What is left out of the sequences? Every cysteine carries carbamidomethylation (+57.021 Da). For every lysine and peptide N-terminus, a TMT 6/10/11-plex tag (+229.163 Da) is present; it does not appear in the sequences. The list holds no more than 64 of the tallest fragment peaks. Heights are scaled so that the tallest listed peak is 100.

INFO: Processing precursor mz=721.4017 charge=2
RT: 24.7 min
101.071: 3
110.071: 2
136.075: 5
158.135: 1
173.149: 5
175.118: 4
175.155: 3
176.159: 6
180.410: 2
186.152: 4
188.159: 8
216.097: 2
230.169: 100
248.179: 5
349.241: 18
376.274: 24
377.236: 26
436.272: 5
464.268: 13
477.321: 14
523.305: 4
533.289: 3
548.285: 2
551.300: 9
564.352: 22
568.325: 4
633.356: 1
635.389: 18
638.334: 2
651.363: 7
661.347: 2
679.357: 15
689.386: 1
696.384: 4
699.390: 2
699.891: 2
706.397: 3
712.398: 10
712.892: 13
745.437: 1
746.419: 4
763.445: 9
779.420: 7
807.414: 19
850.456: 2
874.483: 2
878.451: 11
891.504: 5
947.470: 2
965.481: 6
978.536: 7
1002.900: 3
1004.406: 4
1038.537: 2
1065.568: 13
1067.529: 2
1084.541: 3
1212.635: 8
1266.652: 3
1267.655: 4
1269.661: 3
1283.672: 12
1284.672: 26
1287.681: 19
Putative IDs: {"FSSQQASTK": "confident, 99%"}
PTMs: only the fixed ones
Chemical formula: C57[13C]8H106N14[15N]2O20
Calculated monoisotopic mass: 1440.7978 Da
Mass error: -6.2 ppm
Cleavages seen: 8 of 8
Protein: PC4 and SFRS1-interacting protein (Psip1, Q99JF8)
Position in protein: 92-100
Observed mass: 1440.789 Da
Order not shown by the fragments: none
Fragment matches:
101.071 imm. Q
216.097 SQ internal
230.169 tag ion
349.241 a1
376.274 y1
377.236 b1
436.272 a2
464.268 b2
477.321 y2
523.305 a3
533.289 y8^2
551.300 b3
564.352 y3
635.389 y4
651.363 a4
661.347 b4-H2O
679.357 b4
712.398 precursor-H2O^2
712.892 precursor-NH3^2
745.437 y5-H2O
746.419 y5-NH3
763.445 y5
779.420 a5
807.414 b5
850.456 a6
874.483 y6-NH3
878.451 b6
891.504 y6
947.470 b7-H2O
965.481 b7
978.536 y7
1065.568 y8

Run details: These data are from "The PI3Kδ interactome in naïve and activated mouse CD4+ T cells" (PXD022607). The sample comes from Mus musculus. Sample conditions: material: CD4+ T cell blasts; extract: streptavidin affinity purification; mixed: p110δ-AviTag vs control pull-down, unstimulated vs TCR-stimulated. Proteins were subjected to digestion with trypsin. Peptides were fragmented with HCD and the spectra were recorded on Q Exactive Plus.